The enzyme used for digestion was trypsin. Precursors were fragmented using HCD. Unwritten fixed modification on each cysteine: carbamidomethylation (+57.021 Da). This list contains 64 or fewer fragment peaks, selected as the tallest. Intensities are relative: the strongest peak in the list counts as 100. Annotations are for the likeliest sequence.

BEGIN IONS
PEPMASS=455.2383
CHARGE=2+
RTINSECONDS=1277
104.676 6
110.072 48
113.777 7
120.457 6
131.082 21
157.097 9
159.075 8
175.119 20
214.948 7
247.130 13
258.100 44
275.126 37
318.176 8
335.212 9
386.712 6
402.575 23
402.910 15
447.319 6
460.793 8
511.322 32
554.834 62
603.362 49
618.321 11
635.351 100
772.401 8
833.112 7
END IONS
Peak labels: 110.072 is immonium H, 175.119 is y1, 247.130 is a2, 275.126 is b2, 318.176 is y5(2+), 386.712 is y6(2+), 618.321 is y5-NH3, 635.351 is y5, 772.401 is y6
Sequence: HHPLYSR (confidence 80%)